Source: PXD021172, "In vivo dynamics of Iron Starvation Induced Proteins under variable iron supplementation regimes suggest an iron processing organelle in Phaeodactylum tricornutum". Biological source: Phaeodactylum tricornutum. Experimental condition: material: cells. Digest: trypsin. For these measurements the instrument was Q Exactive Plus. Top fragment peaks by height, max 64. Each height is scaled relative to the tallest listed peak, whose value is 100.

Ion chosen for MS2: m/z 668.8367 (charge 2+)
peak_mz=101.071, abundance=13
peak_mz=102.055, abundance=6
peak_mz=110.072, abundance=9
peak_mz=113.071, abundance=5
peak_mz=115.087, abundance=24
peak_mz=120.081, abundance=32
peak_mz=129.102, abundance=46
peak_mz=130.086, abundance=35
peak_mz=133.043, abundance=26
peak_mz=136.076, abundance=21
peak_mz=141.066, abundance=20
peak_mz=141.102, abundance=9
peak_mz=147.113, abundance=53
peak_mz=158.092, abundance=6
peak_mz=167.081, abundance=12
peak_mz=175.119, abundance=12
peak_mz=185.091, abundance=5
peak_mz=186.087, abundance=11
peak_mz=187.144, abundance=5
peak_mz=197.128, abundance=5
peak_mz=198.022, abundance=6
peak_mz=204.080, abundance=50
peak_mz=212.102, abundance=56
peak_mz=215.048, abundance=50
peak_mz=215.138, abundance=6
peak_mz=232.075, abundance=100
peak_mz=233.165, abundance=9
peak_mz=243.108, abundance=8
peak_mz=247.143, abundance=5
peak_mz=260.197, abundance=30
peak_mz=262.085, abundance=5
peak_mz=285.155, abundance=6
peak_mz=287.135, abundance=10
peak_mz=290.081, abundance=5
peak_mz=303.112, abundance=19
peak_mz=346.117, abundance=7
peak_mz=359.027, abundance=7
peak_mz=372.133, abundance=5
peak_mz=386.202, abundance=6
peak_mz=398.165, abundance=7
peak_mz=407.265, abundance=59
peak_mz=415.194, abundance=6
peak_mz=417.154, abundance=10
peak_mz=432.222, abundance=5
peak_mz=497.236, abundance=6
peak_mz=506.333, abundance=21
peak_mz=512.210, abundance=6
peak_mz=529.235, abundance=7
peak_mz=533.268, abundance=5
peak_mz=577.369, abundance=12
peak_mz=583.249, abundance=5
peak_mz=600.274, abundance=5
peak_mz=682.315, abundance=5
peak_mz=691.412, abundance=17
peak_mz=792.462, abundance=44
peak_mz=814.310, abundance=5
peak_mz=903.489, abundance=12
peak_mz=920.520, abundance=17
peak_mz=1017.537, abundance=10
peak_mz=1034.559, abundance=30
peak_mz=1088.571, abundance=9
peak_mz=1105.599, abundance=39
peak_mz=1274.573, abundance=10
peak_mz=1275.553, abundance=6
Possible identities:
1) AC[Carbamidomethyl]ANQTNAVFLK, probability 99%
Mods: carbamidomethylation on C2 | Calculated monoisotopic mass: 1335.6605 Da | Explained intensity: 69% | Bonds covered: 10 of 11 | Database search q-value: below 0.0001 | Protein's organism: Phaeodactylum tricornutum | Precursor neutral mass: 1335.659 Da
Ion assignments: 101.071 [Imm-Q] | 120.081 [Imm-F] | 129.102 [y1-H2O] | 130.086 [y1-NH3] | 133.043 [Imm-C(cam)] | 147.113 [y1] | 158.092 [internal AN-CO] | 186.087 [internal AN] | 204.080 [a2] | 232.075 [b2] | 243.108 [internal NQ] | 247.143 [internal VF] | 260.197 [y2] | 285.155 [internal NAV] | 287.135 [internal TNA] | 303.112 [b3] | 346.117 [internal C[Carbamidomethyl]AN] | 386.202 [internal TNAV] | 407.265 [y3] | 415.194 [internal ANQT] | 417.154 [b4] | 432.222 [internal NAVF] | 506.333 [y4] | 577.369 [y5] | 691.412 [y6] | 792.462 [y7] | 814.310 [b8-NH3] | 903.489 [y8-NH3] | 920.520 [y8] | 1017.537 [y9-NH3] | 1034.559 [y9] | 1088.571 [y10-NH3] | 1105.599 [y10]